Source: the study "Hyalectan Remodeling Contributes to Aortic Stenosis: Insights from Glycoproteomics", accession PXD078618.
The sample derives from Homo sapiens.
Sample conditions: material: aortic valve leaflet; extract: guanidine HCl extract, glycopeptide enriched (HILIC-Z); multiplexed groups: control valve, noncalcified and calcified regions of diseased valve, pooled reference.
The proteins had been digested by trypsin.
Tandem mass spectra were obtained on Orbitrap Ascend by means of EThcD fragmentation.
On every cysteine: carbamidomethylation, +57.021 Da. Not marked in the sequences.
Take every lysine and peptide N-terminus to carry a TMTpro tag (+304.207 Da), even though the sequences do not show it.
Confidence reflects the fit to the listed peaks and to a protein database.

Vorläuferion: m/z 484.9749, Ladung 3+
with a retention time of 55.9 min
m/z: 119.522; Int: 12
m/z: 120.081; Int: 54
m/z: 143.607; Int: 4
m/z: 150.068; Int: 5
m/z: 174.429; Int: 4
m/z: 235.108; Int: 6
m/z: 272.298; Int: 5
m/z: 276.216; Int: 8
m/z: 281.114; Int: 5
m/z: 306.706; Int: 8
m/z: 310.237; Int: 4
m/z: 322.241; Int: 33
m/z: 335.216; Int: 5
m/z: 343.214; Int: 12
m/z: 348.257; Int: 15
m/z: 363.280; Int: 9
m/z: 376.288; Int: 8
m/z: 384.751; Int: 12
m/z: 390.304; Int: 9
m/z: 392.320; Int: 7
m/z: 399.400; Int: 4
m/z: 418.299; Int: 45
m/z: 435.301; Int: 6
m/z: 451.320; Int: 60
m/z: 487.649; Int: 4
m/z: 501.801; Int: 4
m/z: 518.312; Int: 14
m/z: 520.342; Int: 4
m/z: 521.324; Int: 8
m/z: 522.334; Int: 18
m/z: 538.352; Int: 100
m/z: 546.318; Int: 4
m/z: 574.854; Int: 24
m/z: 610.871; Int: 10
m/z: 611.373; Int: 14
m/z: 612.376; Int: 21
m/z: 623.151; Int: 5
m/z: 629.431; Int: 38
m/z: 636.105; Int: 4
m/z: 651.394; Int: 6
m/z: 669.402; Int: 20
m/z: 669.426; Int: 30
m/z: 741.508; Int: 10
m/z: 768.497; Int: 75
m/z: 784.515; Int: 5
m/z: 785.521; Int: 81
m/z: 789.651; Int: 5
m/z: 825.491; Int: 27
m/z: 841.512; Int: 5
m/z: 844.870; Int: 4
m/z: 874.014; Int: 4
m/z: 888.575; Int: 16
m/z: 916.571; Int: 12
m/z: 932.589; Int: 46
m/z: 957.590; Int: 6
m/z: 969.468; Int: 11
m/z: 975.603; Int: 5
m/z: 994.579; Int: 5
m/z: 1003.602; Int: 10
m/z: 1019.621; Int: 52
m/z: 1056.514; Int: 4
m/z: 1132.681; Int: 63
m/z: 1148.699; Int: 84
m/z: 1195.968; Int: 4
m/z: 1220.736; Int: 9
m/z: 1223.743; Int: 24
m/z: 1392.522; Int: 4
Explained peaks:
451.32  y(1) +K
538.35  y(2) +S
343.21  y(3)^2 +F
841.51  y(5) +GV
518.31  y(7)^2 +PP
435.30  z(1) +K
522.33  z(2) +S
669.40  z(3) +F
825.49  z(5) +GV
418.30  b(1) +I
669.43  b(4) +PPG
768.50  b(5) +V
629.43  c(3) +IPP
785.52  c(5) +GV
932.59  c(6) +F
1019.62  c(7) +S
520.34  y(2)-H2O
521.32  y(2)-NH3
784.52  c(5)-H
390.30  a(1)
235.11  internal FS
120.08  F immonium
Likeliest peptide: IPPGVFSK
Match confidence: 99%
Chemical formula: C57[13C]14H115N11[15N]4O16; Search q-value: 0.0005; Residues whose order the peaks leave open: none